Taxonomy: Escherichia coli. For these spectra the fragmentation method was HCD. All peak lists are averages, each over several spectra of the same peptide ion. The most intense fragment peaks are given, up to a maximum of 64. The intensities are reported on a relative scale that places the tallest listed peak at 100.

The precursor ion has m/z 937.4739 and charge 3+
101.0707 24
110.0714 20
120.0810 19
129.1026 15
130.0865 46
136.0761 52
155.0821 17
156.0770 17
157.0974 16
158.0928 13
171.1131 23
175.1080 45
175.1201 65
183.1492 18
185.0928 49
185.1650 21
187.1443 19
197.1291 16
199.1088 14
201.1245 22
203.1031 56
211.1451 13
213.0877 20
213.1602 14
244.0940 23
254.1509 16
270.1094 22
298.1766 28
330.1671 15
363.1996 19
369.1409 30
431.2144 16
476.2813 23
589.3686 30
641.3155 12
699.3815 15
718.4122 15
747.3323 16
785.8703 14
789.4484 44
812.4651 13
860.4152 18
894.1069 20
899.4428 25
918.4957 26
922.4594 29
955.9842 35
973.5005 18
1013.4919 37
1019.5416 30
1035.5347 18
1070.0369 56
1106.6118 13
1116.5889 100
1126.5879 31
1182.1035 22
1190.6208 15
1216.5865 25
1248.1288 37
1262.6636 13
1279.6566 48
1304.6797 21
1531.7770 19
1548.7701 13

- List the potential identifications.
  TTLDQLLDIVQGPDYPTEAEIITSR and a sodium ion in place of a proton (+21.982 Da), position not fixed by the fragments
How sure: 0.99

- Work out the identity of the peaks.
  175.1201 -> y(1)+ +R; 363.1996 -> y(3)+ +TS; 476.2813 -> y(4)+ +I; 589.3686 -> y(5)+ +I; 718.4122 -> y(6)+ +E; 789.4484 -> y(7)+ +A; 918.4957 -> y(8)+ +E; 1019.5416 -> y(9)+ +T; 1116.5889 -> y(10)+ +P; 1279.6566 -> y(11)+ +Y; 785.8703 -> y(14)++ +GPD[Cation:Na]; 899.4428 -> y(16)++ +VQ; 955.9842 -> y(17)++ +I; 1013.4919 -> y(18)++ +D; 1070.0369 -> y(19)++ +L; 1126.5879 -> y(20)++ +L; 1190.6208 -> y(21)++ +Q; 1248.1288 -> y(22)++ +D; 1304.6797 -> y(23)++ +L; 203.1031 -> b(2)+ +TT; 431.2144 -> b(4)+ +LD; 1531.7770 -> b(14)+; 158.0928 -> y(1)-NH3+; 1182.1035 -> y(21)-NH3++; 185.0928 -> b(2)-H2O+; 298.1766 -> b(3)-H2O+; 175.1080 -> a(2)+; 155.0821 -> int GP; 171.1131 -> int PT-CO; 185.1650 -> int IV-CO; 199.1088 -> int PT; 213.1602 -> int IV; 244.0940 -> int DQ; 330.1671 -> int TLD; 641.3155 -> int PTEAEI; 101.0707 -> imm Q; 136.0761 -> imm Y

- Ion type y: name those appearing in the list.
  y1, y3, y4, y5, y6, y7, y8, y9, y10, y11, y14, y16, y17, y18, y19, y20, y21, y22 and y23.